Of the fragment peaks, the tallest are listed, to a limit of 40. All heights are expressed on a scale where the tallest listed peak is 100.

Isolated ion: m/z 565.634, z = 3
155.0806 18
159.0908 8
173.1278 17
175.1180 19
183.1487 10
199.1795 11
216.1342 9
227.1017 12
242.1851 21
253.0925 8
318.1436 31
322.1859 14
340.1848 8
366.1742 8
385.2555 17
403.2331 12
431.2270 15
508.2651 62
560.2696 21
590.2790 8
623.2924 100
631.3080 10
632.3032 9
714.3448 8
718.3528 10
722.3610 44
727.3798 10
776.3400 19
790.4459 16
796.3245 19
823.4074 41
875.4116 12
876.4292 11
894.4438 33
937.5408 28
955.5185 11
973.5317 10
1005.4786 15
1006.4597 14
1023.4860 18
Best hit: LKPGYLEATVDWFR
Assignment confidence: 99%
Modifications: none
Formula: C81H119N19O21
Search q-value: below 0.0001
Precursor neutral mass: 1693.880 Da
Order not shown by the fragments: L1-K2, P3-L6
Fragment assignments: 155.0806: int(PG) | 159.0908: imm W | 175.1180: y1 | 242.1851: b2 | 318.1436: int(PGY) | 322.1859: y2 | 431.2270: int(PGYL) | 508.2651: y3 | 560.2696: y9-NH3(2+) | 623.2924: y4 | 631.3080: int(PGYLEA) | 718.3528: y12-H2O(2+) | 722.3610: y5 | 823.4074: y6 | 876.4292: y7-H2O | 894.4438: y7 | 955.5185: b9-H2O | 973.5317: b9 | 1005.4786: y8-H2O | 1006.4597: y8-NH3 | 1023.4860: y8

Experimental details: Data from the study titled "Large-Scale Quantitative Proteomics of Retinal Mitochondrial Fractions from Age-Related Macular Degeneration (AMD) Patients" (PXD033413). Biological source: Homo sapiens. Digestion enzyme: trypsin. Acquired on Orbitrap Fusion Lumos.